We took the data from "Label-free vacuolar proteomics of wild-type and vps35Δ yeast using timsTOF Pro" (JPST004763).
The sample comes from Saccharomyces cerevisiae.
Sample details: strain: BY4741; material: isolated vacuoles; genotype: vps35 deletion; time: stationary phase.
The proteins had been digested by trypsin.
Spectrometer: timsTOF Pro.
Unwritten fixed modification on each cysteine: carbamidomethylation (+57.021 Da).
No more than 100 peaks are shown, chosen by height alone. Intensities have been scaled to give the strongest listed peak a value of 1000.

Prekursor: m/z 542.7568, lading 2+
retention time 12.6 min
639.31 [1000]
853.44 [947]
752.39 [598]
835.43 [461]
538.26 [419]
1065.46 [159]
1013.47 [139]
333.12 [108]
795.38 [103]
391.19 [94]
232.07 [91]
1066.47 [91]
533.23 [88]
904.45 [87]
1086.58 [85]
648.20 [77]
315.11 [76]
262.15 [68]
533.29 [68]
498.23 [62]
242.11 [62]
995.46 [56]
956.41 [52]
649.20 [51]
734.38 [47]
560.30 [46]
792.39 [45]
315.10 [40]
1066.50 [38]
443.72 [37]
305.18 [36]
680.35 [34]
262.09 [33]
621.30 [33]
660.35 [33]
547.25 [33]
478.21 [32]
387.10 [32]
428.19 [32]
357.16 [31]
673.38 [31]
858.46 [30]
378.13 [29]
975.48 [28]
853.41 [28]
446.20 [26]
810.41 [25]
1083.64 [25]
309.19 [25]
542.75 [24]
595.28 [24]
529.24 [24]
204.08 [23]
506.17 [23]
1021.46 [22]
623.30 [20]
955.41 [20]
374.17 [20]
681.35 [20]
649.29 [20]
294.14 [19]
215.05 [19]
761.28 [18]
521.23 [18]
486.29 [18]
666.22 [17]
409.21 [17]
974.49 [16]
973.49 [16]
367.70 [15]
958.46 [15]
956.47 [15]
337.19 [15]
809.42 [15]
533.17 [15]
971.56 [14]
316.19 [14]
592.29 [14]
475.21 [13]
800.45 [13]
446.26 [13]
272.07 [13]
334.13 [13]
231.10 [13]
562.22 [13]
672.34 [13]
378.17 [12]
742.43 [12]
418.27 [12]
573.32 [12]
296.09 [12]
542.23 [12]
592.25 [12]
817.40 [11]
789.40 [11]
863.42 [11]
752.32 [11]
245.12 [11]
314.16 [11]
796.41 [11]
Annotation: y_2 +SR (262.15) | y_3 +E (391.19) | y_4 +F (538.26) | y_5 +T (639.31) | y_6 +L (752.39) | y_7 +T (853.44) | y_8 +C (1013.47) | b_2 +AC (232.07) | b_3 +T (333.12) | b_4 +L (446.20) | b_5 +T (547.25) | y_2-NH3 (245.12) | y_3-NH3 (374.17) | y_4-NH3 (521.23) | y_5-H2O (621.30) | y_6-H2O (734.38) | y_7-H2O (835.43) | y_8-H2O (995.46) | y_8-H2O 2+ (498.23) | b_3-H2O (315.11) | b_4-H2O (428.19) | b_5-H2O (529.24) | a_2 (204.08) | prec 2+ (542.75) | internal-CT (262.09) | internal-TLT (316.19) | internal-TFE (378.17)
ID: ACTLTFESR, probability 99%
Modifications: only the fixed ones
Chemical formula: C45H73N13O16S
Matched intensity: 67%
Protein match: Vacuolar membrane protease (PFF1, P38244)
Position in protein: 834-842
Precursor neutral mass: 1083.499 Da
Likely interfering peptide: QCDFDITGK/2 at m/z 542.24, with y_3 (305.18) | y_4 (418.27) | y_5 (533.29) | b_5 (666.22) | y_6 (680.35) | y_7 (795.38) | y_8 (955.41)